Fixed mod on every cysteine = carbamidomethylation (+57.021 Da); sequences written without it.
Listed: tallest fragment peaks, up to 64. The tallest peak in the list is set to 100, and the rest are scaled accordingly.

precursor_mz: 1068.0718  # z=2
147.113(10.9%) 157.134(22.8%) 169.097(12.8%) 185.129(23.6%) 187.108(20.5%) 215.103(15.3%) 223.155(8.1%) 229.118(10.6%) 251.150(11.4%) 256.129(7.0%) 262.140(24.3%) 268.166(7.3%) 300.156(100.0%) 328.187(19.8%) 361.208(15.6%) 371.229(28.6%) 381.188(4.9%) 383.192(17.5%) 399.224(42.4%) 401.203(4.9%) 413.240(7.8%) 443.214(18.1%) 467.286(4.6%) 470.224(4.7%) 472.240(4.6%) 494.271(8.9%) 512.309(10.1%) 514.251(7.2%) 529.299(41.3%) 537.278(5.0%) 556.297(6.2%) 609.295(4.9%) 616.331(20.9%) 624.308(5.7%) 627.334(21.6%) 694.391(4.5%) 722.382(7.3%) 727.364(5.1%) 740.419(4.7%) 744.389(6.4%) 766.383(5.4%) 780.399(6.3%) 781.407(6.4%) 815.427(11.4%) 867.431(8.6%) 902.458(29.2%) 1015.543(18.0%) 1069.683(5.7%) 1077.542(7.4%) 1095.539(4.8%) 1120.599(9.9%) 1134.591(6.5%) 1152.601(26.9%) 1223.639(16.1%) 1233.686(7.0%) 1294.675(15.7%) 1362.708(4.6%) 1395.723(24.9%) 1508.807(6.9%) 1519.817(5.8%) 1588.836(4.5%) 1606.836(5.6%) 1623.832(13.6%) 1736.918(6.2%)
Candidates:
  AIDVLDITAAHLSAQSPAVDK: 0.99
Mods: none; Formula: C93H155N25O32; Calculated monoisotopic mass: 2134.1270 Da; Explained intensity: 86%; Backbone bonds with an ion: 18 of 20; Protein: ATP-dependent Clp protease ATP-binding subunit ClpL (clpL, Q99R88); Protein's organism: Staphylococcus aureus; Precursor neutral mass: 2134.129 Da; Residues whose order the peaks leave open: A1-I2, P17-A18
Ions assigned:
147.113(10.9%)(y1) 157.134(22.8%)(a2) 169.097(12.8%)(internal PA) 185.129(23.6%)(b2) 187.108(20.5%)(internal DV-28) 215.103(15.3%)(internal DV) 223.155(8.1%)(internal HL-28) 229.118(10.6%)(internal ID) 251.150(11.4%)(internal HL) 256.129(7.0%)(internal SPA) 262.140(24.3%)(y2) 268.166(7.3%)(internal PAV) 300.156(100.0%)(b3) 328.187(19.8%)(internal IDV) 361.208(15.6%)(y3) 371.229(28.6%)(a4) 381.188(4.9%)(internal TAAH) 383.192(17.5%)(internal PAVD) 399.224(42.4%)(b4) 401.203(4.9%)(internal DITA) 413.240(7.8%)(none) 443.214(18.1%)(internal DVLD) 467.286(4.6%)(none) 470.224(4.7%)(none) 472.240(4.6%)(none) 494.271(8.9%)(none) 512.309(10.1%)(b5) 514.251(7.2%)(none) 529.299(41.3%)(y5) 537.278(5.0%)(none) 556.297(6.2%)(none) 609.295(4.9%)(none) 616.331(20.9%)(y6) 624.308(5.7%)(none) 627.334(21.6%)(b6) 694.391(4.5%)(none) 722.382(7.3%)(none) 727.364(5.1%)(y7-17) 740.419(4.7%)(b7) 744.389(6.4%)(y7) 766.383(5.4%)(none) 780.399(6.3%)(none) 781.407(6.4%)(none) 815.427(11.4%)(y8) 867.431(8.6%)(none) 902.458(29.2%)(y9) 1015.543(18.0%)(y10) 1069.683(5.7%)(none) 1077.542(7.4%)(none) 1095.539(4.8%)(none) 1120.599(9.9%)(b11) 1134.591(6.5%)(y11-18) 1152.601(26.9%)(y11) 1223.639(16.1%)(y12) 1233.686(7.0%)(b12) 1294.675(15.7%)(y13) 1362.708(4.6%)(none) 1395.723(24.9%)(y14) 1508.807(6.9%)(y15) 1519.817(5.8%)(b15) 1588.836(4.5%)(b16-18) 1606.836(5.6%)(b16) 1623.832(13.6%)(y16) 1736.918(6.2%)(y17)

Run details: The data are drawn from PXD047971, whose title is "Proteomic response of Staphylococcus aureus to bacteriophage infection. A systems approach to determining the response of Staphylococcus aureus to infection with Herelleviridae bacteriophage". Organism: Staphylococcus aureus. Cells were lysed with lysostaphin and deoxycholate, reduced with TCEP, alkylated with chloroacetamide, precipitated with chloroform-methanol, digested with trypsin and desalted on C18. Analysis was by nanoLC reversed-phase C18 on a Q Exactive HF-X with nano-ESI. Conditions of this sample: strain: SA191REV (sequence type 239); material: cells; medium: LB. Digestion: trypsin.